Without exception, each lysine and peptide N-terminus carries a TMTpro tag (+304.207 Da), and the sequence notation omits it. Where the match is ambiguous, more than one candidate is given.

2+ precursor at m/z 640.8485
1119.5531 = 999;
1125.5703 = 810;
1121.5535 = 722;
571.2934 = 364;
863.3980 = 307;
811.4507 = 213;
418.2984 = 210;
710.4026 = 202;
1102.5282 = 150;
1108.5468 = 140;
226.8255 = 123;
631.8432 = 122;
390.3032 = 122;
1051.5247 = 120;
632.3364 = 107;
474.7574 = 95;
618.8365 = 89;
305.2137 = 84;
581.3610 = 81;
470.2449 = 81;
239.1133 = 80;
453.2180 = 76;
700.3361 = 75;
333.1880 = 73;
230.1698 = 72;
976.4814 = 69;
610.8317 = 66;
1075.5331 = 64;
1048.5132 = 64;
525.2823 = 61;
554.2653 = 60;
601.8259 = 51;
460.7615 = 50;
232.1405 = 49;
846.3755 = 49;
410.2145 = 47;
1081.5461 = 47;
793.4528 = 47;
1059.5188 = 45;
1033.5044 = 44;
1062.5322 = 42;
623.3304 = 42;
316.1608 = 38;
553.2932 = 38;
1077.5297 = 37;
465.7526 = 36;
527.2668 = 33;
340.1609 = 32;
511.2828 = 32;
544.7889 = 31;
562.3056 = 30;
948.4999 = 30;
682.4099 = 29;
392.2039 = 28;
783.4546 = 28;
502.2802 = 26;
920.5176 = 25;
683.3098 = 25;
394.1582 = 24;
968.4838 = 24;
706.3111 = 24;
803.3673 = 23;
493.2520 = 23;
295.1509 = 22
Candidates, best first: {"IYETHTGR": "99%"}
Mods: only the fixed ones | Molecular formula: C50[13C]7H90N14[15N]2O17 | Monoisotopic mass: 1279.6845 Da | Precursor mass error: -1.6 ppm | Matched intensity: 38% | Bond coverage: 6 of 7 | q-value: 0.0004 | Measured neutral mass: 1279.682 Da | Residues the ladder does not order: G7-R8
Fragment annotation: 232.1405 = y2, 305.2137 = cleaved tag, 316.1608 = y3-NH3, 333.1880 = y3, 340.1609 = THT internal, 390.3032 = a1, 394.1582 = YET internal, 418.2984 = b1, 453.2180 = y4-NH3, 465.7526 = b5-H2O 2+, 470.2449 = y4, 474.7574 = b5 2+, 525.2823 = b6 2+, 544.7889 = b7-H2O 2+, 554.2653 = y5-NH3, 571.2934 = y5, 581.3610 = b2, 631.8432 = parent-H2O 2+, 632.3364 = parent-NH3 2+, 682.4099 = a3, 683.3098 = y6-NH3, 700.3361 = y6, 710.4026 = b3, 783.4546 = a4, 811.4507 = b4, 846.3755 = y7-NH3, 863.3980 = y7

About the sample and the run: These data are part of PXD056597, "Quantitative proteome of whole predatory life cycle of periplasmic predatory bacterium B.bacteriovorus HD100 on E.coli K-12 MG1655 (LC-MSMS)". Species sampled: Bdellovibrio bacteriovorus HD100. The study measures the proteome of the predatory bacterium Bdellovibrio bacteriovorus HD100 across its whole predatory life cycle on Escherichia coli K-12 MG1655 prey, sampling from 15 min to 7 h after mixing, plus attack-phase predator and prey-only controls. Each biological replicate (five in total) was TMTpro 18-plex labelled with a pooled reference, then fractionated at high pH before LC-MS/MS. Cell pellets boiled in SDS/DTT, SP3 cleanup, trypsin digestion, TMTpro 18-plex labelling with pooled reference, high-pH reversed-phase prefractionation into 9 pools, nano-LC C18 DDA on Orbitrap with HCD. Sample details: strain: HD100 and K-12 MG1655; material: cell pellet; genotype: wild type; medium: Ca/HEPES buffer. Digestion enzyme: trypsin. For these measurements the instrument was Orbitrap Fusion Lumos.